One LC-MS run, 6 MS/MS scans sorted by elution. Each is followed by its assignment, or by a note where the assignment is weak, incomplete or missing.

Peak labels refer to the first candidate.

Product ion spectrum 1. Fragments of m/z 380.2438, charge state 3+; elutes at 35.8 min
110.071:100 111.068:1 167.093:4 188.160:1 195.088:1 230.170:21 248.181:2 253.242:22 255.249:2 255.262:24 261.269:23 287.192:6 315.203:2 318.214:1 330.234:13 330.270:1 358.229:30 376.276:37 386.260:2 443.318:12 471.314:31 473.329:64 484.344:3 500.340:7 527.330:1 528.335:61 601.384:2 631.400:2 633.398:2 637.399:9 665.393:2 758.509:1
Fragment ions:
mz,ion
110.07,immonium H
167.09,internal-GH-CO
195.09,internal-GH
230.17,tag ion
287.19,b1
330.23,a2
358.23,b2
376.28,y1
443.32,a3
471.31,b3
473.33,y2
500.34,a4
528.34,b4
637.40,a5
665.39,b5
Hits: {"(+229.16)-GALGHPK(+229.16) picked at isotope +1": "99%"}

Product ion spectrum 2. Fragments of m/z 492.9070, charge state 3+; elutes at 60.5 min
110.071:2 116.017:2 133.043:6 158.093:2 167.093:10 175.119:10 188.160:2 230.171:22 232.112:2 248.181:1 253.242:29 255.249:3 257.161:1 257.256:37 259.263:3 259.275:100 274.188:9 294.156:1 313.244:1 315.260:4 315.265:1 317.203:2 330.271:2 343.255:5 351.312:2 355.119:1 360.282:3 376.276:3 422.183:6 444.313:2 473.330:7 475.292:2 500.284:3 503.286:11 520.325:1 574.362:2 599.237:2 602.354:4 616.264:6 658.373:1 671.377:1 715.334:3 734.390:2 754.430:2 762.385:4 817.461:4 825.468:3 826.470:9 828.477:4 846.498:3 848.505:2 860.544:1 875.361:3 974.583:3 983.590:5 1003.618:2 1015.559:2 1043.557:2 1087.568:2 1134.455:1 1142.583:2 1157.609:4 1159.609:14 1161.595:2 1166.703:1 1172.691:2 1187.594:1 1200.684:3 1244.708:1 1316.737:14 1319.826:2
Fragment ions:
mz,ion
110.07,immonium H
133.04,immonium C(cam)
158.09,y1-NH3
175.12,y1
230.17,tag ion
315.26,a1
343.26,b1
422.18,y3
475.29,a2
503.29,b2
574.36,a3
599.24,y4-NH3
602.35,b3
616.26,y4
715.33,y5
734.39,a4
762.39,b4
875.36,y6
1134.46,y8
Hits: {"(+229.16)-LC(+57.02)VC(+57.02)VH(+57.02)C(+57.02)SR": "90%"}

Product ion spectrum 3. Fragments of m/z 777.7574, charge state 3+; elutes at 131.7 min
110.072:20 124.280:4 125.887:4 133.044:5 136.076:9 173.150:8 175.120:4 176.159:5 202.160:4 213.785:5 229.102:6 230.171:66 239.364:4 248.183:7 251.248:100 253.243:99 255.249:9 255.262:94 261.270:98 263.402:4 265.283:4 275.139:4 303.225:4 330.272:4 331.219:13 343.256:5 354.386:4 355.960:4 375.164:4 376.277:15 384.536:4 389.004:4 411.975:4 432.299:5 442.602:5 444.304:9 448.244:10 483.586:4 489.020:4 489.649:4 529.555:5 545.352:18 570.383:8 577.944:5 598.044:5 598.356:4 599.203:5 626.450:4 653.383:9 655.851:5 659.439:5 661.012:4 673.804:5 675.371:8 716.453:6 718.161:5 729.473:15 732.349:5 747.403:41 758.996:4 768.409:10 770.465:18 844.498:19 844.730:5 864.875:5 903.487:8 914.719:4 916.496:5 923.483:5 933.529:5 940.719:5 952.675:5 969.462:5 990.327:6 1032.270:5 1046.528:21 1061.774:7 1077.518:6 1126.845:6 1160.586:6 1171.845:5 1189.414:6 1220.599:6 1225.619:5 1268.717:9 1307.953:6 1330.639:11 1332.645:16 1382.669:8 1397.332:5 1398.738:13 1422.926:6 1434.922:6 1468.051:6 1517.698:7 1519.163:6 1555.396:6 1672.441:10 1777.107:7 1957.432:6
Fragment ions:
mz,ion
133.04,immonium C(cam)
230.17,tag ion
303.23,a1
331.22,b1
376.28,y1
444.30,b2
545.35,b3
729.47,b5
747.40,y4
844.50,b6
1046.53,y7
1268.72,b10-NH3
Hits: {"(+229.16)-TLTLAN(+0.98)GDRIPMAPNC(+57.02)K(+229.16)": "50%", "none of these": "50%"}

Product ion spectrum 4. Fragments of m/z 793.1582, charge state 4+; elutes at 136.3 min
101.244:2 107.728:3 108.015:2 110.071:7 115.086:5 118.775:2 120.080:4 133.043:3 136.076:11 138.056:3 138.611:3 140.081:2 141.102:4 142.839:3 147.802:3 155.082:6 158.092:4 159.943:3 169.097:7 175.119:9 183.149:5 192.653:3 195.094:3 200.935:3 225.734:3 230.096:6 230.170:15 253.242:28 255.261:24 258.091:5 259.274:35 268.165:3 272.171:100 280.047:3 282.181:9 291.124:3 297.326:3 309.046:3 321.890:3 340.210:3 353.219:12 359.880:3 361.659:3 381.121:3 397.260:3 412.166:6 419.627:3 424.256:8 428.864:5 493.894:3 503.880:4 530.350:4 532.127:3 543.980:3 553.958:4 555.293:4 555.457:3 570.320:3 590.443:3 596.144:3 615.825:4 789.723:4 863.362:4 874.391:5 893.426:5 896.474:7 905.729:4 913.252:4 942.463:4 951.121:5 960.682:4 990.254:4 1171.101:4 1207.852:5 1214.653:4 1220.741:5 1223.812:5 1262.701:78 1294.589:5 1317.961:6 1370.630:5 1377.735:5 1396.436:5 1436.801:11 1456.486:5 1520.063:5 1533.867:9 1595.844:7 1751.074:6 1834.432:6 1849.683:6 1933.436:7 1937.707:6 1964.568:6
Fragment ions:
mz,ion
110.07,immonium H
133.04,immonium C(cam)
136.08,immonium Y
141.10,a2
158.09,y1-NH3
169.10,b2
175.12,y1
230.17,tag ion
268.17,internal-GLP
272.17,y2
282.18,b3
353.22,b4
381.12,internal-C(+57.02)YG
412.17,internal-PGPC(+57.02)
424.26,b5
555.29,b6
1533.87,y12
Hits: {"APIAAMYSSPGPC(+57.02)YGLPGLVGQK(+229.16)THDPR": "90%"}

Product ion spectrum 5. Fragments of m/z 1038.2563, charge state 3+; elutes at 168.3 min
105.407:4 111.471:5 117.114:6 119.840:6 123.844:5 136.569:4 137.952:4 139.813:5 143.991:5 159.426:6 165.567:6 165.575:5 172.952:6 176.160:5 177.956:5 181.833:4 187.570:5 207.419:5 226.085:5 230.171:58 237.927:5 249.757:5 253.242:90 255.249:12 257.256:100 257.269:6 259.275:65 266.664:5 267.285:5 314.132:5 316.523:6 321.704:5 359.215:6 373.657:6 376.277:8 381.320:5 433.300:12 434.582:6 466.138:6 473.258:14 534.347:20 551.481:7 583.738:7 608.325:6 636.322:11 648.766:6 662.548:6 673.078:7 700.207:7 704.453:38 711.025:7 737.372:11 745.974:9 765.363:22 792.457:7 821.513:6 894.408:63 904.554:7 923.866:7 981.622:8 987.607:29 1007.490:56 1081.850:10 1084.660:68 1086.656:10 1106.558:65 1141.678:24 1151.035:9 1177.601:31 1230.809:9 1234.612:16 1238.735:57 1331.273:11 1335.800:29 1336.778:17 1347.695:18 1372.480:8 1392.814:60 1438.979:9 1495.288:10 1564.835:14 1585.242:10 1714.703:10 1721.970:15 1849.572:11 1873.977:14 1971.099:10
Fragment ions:
mz,ion
230.17,tag ion
359.22,b1
376.28,y1
433.30,y2
473.26,b2
534.35,y3
608.33,a3
636.32,b3
704.45,y5
737.37,a4
765.36,b4
894.41,b5
987.61,y8
1007.49,b6
1084.66,y9
1106.56,b7
1141.68,y10
1177.60,b8
1234.61,b9
1238.74,y11
1347.70,b10
Hits: {"(+229.16)-ENYEELVAGLK(+229.16)GP(+15.99)PGPP(+15.99)GIGLTGK(+229.16)": "40%", "(+229.16)-ENYEELVAGLK(+229.16)GPP(+15.99)GPP(+15.99)GIGLTGK(+229.16)": "20%", "none of these": "40%"}
Same sequence; the site is what is uncertain.

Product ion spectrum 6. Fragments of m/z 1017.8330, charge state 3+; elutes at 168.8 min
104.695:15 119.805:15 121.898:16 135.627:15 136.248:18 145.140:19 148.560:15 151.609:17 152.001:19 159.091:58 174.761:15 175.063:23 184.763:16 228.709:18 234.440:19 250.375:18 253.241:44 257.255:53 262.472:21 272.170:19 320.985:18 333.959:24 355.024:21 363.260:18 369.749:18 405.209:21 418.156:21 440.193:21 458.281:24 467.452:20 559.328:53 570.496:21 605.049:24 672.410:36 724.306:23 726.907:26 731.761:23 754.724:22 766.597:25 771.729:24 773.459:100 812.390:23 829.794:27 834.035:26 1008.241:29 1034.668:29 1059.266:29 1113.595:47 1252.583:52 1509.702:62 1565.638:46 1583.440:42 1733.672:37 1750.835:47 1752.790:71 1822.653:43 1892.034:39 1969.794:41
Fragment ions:
mz,ion
159.09,immonium W
458.28,b2
559.33,b3
672.41,b4
773.46,b5
1113.60,b9
1252.58,y11
1752.79,y17
Hits: {"(+229.16)-EVTITPN(+0.98)GAWGGEGSLGC(+57.02)GIGYGYLHR": "75%", "none of these": "25%"}

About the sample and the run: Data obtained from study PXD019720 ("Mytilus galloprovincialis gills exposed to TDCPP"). Sample: Mytilus galloprovincialis. Mediterranean mussels were exposed for 7 and 28 days to seawater (control), an acetone solvent control, or 10 µg/L of the flame retardant TDCPP, and their gill proteomes were compared. Gill protein pools from the six treatments were labelled with TMT 6-plex, with one pool per treatment in each of three multiplexed experiments. Each experiment was split into eight high-pH reversed-phase fractions. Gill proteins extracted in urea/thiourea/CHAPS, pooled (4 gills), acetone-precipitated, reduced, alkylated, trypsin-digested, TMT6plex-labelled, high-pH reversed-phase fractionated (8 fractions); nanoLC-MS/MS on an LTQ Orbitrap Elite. Recorded for this sample: run type: fraction series; material: gills; mixed conditions: control, solvent control (acetone) and TDCPP 10 µg/L at 7 and 28 days; extract: high pH reversed-phase peptide fraction; fraction: fraction 6. Peptides were generated by digestion with trypsin. Run on LTQ Orbitrap Elite.